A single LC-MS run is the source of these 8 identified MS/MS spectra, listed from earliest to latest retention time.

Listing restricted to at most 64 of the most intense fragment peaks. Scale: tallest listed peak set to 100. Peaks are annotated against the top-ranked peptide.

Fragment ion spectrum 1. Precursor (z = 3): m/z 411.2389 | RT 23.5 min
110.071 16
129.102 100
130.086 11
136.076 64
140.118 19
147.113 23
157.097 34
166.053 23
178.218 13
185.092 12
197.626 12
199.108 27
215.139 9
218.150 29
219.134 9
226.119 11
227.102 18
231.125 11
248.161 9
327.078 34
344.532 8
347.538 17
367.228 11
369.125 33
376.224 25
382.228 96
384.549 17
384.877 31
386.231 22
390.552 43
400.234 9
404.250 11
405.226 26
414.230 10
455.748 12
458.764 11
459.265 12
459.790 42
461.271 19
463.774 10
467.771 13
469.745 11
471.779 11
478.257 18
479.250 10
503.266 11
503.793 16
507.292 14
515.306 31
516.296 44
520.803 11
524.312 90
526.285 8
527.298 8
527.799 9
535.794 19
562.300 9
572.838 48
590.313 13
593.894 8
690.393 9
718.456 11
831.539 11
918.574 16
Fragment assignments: 219.13 y(2) +SL, 718.46 y(6), 831.54 y(7) +L, 918.57 y(8) +S, 459.79 y(8)(2+), 524.31 y(9)(2+) +E, 572.84 y(10)(2+) +P, 382.23 y(10)(3+), 185.09 b(2) +SP, 463.77 b(8)(2+), 507.29 b(9)(2+) +S, 515.31 y(9)-H2O(2+), 157.10 a(2), 459.27 int RKSS
ID: SPESLKRKSSL
How sure: high, 99%
Other contenders: nothing close
Mass error: +1.4 ppm | Protein's organism: Homo sapiens | Neutral mass: 1230.695 Da | Order taken from the database: K6-K8, S10-L11

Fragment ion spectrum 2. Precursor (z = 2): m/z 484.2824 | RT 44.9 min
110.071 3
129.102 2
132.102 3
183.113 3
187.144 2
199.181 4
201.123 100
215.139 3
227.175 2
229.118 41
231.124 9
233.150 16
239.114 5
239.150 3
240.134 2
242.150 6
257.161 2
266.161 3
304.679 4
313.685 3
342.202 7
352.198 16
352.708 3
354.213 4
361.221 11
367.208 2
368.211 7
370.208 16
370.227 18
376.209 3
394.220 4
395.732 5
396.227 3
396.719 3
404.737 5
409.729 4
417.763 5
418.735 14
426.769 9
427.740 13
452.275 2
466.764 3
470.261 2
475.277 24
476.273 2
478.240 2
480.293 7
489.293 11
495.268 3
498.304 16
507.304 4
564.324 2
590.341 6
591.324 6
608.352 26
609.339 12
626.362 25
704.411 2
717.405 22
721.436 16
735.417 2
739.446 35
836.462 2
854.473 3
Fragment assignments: 132.10 y(1) +L, 233.15 y(2) +T, 370.21 y(3) +H, 498.30 y(4) +K, 626.36 y(5) +Q, 313.69 y(5)(2+), 739.45 y(6) +L, 370.23 y(6)(2+), 426.77 y(7)(2+) +L, 229.12 b(2) +DL, 342.20 b(3) +L, 470.26 b(4) +Q, 735.42 b(6) +KH, 368.21 b(6)(2+), 836.46 b(7) +T, 418.74 b(7)(2+), 215.14 y(2)-H2O, 352.20 y(3)-H2O, 480.29 y(4)-H2O, 608.35 y(5)-H2O, 609.34 y(5)-NH3, 304.68 y(5)-H2O(2+), 721.44 y(6)-H2O, 361.22 y(6)-H2O(2+), 417.76 y(7)-H2O(2+), 717.41 b(6)-H2O, 409.73 b(7)-H2O(2+), 201.12 a(2), 475.28 precursor-H2O(2+), 199.18 int LL-CO, 227.18 int LL, 239.11 int HT, 242.15 int LQ, 257.16 int QK, 266.16 int KH, 367.21 int KHT, 394.22 int QKH, 495.27 int QKHT, 507.30 int LQKH, 110.07 immonium H
ID: DLLQKHTL
How sure: high, 99%
Other contenders: nothing close
Mass error: +0.4 ppm | Protein's organism: Homo sapiens | Neutral mass: 966.550 Da | Order taken from the database: none

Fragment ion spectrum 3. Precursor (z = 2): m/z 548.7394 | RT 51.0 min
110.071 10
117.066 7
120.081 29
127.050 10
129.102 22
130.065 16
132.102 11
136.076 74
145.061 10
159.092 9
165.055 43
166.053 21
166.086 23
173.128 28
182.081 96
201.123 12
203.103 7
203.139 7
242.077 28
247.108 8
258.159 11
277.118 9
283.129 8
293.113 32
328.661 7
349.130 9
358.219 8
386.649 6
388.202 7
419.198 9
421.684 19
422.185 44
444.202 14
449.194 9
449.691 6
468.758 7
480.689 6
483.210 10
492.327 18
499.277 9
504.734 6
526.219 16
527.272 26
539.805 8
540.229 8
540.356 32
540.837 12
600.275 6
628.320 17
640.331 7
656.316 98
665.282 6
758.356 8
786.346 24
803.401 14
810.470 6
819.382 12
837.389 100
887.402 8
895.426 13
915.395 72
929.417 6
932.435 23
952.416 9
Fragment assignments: 182.08 y(1) +Y, 837.39 y(6), 419.20 y(6)(2+), 952.42 y(7) +D, 145.06 b(2) +GS, 600.28 b(6), 786.35 b(7) +W, 915.40 b(8) +E, 293.11 y(2)-H2O, 819.38 y(6)-H2O, 127.05 b(2)-H2O, 242.08 b(3)-H2O, 449.19 b(8)-H2O(2+), 449.69 b(8)-NH3(2+), 117.07 a(2), 758.36 a(7), 887.40 a(8), 540.23 precursor-NH3(2+), 527.27 int PRSW, 656.32 int PRSWE, 136.08 immonium Y, 159.09 immonium W
ID: GSDPRSWEY
How sure: high, 99%
Other contenders: nothing close
Mass error: +1.9 ppm | Protein's organism: Homo sapiens | Neutral mass: 1095.464 Da | Order taken from the database: G1-S2, P4-S6

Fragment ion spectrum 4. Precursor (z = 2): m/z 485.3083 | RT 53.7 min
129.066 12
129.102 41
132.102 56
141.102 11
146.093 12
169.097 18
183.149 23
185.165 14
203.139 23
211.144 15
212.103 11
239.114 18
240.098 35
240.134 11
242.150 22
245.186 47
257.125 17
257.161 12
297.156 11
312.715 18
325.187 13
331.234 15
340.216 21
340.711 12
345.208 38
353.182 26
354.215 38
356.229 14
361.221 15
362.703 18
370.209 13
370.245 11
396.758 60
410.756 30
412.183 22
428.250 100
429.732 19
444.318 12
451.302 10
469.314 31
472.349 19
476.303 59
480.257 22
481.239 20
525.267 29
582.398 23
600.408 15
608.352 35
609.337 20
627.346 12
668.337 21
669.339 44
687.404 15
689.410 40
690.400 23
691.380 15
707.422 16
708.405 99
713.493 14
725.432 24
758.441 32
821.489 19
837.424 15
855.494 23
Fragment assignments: 132.10 y(1) +L, 245.19 y(2) +I, 472.35 y(4) +KV, 600.41 y(5) +Q, 713.49 y(6) +I, 257.13 b(2) +QQ, 370.21 b(3) +I, 725.43 b(6) +QKV, 239.11 b(2)-H2O, 240.10 b(2)-NH3, 353.18 b(3)-NH3, 480.26 b(4)-H2O, 481.24 b(4)-NH3, 608.35 b(5)-H2O, 609.34 b(5)-NH3, 707.42 b(6)-H2O, 708.41 b(6)-NH3, 354.22 b(6)-H2O(2+), 821.49 b(7)-NH3, 410.76 b(7)-H2O(2+), 476.30 precursor-H2O(2+), 242.15 int QI, 257.16 int QK, 356.23 int QKV, 370.25 int IQK, 469.31 int IQKV
ID: QQIQKVIL
How sure: high, 99%
Other contenders: nothing close
Mass error: +0.2 ppm | Protein's organism: Homo sapiens | Neutral mass: 968.602 Da | Order taken from the database: K5-V6
Likely interfering peptide: LPAQDIKAL/2 at m/z 484.79, with 203.14 y(2), 211.14 b(2), 331.23 y(3), 444.32 y(4), 525.27 b(5), 687.40 y(6), 758.44 y(7), 855.49 y(8)

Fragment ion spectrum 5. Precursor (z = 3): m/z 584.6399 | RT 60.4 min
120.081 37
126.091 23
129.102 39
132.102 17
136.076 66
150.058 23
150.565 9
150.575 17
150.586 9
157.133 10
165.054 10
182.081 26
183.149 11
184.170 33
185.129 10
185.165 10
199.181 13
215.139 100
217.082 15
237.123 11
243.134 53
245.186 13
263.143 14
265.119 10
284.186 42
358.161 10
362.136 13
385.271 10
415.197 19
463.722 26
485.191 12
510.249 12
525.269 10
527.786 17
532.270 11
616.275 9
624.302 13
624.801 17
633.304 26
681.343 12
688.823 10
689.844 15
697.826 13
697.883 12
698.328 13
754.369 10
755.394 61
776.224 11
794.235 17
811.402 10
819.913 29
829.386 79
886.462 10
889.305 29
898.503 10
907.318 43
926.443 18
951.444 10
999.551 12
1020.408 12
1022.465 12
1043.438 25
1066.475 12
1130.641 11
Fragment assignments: 132.10 y(1) +L, 245.19 y(2) +L, 1130.64 y(10), 697.88 y(12)(2+) +TY, 755.39 y(13)(2+) +D, 819.91 y(14)(2+) +E, 243.13 b(2) +LE, 358.16 b(3) +D, 754.37 b(13)(2+), 811.40 y(14)-NH3(2+), 215.14 a(2), 136.08 immonium Y
ID: LEDTYTNKDLDKALL
How sure: fairly high, 90%
Other contenders: nothing close
Mass error: -0.6 ppm | Protein's organism: Homo sapiens | Neutral mass: 1750.898 Da | Order taken from the database: T4-Y5, T6-A13

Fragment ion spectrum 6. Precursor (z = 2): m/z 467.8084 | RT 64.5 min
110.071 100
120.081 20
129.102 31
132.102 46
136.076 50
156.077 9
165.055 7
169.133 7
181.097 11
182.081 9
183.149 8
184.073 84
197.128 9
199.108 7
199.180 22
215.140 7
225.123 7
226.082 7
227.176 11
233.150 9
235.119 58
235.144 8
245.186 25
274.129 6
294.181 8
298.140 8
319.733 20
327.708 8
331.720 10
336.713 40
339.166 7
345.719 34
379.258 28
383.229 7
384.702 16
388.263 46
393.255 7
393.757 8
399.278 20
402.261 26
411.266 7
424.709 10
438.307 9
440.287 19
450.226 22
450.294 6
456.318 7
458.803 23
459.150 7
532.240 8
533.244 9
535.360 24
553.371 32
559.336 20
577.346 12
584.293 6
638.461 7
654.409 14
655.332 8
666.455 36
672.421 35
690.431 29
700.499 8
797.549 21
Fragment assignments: 132.10 y(1) +L, 245.19 y(2) +I, 700.50 y(6), 797.55 y(7) +P, 399.28 y(7)(2+), 235.12 b(2) +HP, 577.35 b(5) +TLK, 690.43 b(6) +L, 345.72 b(6)(2+), 402.26 b(7)(2+) +I, 227.18 y(2)-H2O, 559.34 b(5)-H2O, 672.42 b(6)-H2O, 336.71 b(6)-H2O(2+), 393.26 b(7)-H2O(2+), 458.80 precursor-H2O(2+), 181.10 int PT-H2O, 197.13 int TL-H2O, 199.11 int PT, 215.14 int TL, 440.29 int PTLK, 456.32 int TLKL, 553.37 int PTLKL, 666.46 int PTLKLI, 110.07 immonium H
ID: HPTLKLIL
How sure: fairly high, 90%
Other contenders: PHLKTLIL - very low, 10%
More than one sequence is compatible with the scan.
Mass error: +1.2 ppm | Protein's organism: Homo sapiens | Neutral mass: 933.602 Da | Order taken from the database: T3-K5

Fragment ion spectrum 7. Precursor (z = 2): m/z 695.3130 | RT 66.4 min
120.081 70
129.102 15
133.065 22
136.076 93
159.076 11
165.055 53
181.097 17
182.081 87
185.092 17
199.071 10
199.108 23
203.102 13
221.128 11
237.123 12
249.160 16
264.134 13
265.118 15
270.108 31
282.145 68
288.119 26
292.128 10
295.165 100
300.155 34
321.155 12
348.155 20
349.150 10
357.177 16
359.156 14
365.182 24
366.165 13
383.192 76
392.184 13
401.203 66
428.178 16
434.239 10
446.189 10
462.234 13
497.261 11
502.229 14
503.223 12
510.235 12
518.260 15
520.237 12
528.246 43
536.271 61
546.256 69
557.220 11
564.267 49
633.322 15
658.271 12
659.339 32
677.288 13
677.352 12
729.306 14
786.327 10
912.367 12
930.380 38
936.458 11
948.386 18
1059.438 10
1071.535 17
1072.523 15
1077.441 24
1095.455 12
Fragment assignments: 182.08 y(1) +Y, 295.17 y(2) +L, 159.08 b(2) +AS, 288.12 b(3) +E, 359.16 b(4) +A, 446.19 b(5) +S, 948.39 b(11), 1095.46 b(12) +F, 270.11 b(3)-H2O, 428.18 b(5)-H2O, 557.22 b(6)-H2O, 658.27 b(7)-H2O, 729.31 b(8)-H2O, 786.33 b(9)-H2O, 930.38 b(11)-H2O, 1077.44 b(12)-H2O, 292.13 int SGF, 349.15 int GSGF, 120.08 immonium F, 136.08 immonium Y
ID: ASEASETAGSGFLY
How sure: high, 99%
Other contenders: nothing close
Mass error: +1.3 ppm | Protein's organism: Homo sapiens | Neutral mass: 1388.611 Da | Order taken from the database: A1-S2, E6-G11

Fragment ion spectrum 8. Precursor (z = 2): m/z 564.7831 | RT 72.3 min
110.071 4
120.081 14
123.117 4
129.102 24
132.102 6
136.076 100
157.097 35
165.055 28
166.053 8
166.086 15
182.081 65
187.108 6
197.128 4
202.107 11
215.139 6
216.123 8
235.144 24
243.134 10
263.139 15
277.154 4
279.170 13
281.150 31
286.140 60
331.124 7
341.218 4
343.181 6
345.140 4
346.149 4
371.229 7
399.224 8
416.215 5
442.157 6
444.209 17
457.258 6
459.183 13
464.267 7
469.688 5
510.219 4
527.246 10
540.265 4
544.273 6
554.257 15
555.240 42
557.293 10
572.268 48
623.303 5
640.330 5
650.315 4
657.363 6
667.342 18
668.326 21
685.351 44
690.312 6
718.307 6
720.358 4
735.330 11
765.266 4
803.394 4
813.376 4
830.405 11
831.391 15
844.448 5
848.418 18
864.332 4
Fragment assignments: 182.08 y(1) +Y, 281.15 y(2) +V, 444.21 y(3) +Y, 557.29 y(4) +I, 345.14 b(3) +QTD, 459.18 b(4) +N, 572.27 b(5) +I, 685.35 b(6) +I, 848.42 b(7) +Y, 263.14 y(2)-H2O, 442.16 b(4)-NH3, 554.26 b(5)-H2O, 555.24 b(5)-NH3, 667.34 b(6)-H2O, 668.33 b(6)-NH3, 830.41 b(7)-H2O, 831.39 b(7)-NH3, 544.27 a(5), 277.15 int IY, 331.12 int TDN, 341.22 int NII, 136.08 immonium Y
ID: QTDNIIYVY
How sure: high, 99%
Other contenders: nothing close
Mass error: +1.6 ppm | Protein's organism: Homo sapiens | Neutral mass: 1127.552 Da | Order taken from the database: Q1-D3

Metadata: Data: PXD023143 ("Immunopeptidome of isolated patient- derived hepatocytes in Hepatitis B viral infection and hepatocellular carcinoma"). Sample from Homo sapiens. Measurement was carried out with no protease digestion. Instrument: Orbitrap Fusion Lumos; fragmentation: HCD.